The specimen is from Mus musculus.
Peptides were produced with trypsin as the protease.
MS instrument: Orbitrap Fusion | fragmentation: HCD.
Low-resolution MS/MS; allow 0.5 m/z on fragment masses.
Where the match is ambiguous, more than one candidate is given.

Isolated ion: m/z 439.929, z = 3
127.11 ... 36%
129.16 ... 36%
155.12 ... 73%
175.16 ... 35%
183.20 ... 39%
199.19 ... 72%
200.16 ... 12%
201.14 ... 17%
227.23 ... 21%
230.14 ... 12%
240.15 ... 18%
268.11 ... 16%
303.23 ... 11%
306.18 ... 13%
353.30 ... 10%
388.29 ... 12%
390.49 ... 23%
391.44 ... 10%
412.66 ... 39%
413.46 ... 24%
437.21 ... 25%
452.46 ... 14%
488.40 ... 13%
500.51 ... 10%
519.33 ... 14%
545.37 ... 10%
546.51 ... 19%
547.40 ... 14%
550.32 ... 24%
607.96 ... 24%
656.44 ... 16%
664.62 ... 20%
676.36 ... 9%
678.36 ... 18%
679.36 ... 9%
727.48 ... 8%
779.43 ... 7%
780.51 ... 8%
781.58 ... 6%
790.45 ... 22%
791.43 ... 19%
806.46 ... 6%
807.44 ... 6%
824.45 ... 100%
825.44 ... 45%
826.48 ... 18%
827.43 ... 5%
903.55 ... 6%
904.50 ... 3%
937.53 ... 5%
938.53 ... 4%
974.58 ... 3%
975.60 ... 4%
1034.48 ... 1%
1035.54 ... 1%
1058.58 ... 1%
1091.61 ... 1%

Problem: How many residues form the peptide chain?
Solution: Residues: 12.

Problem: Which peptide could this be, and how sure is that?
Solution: ILGPIPAHMIQK (confidence 0.99)

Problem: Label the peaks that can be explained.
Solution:
129.16 y1-H2O
199.19 a2
227.23 b2
353.30 a4
388.29 y3
412.66 y7(2+)
519.33 y4
546.51 y10(2+)
656.44 y5
727.48 y6
807.44 y7-NH3
824.45 y7
825.44 y7 isotope
937.53 y8
1034.48 y9
1091.61 y10

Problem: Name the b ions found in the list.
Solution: b2.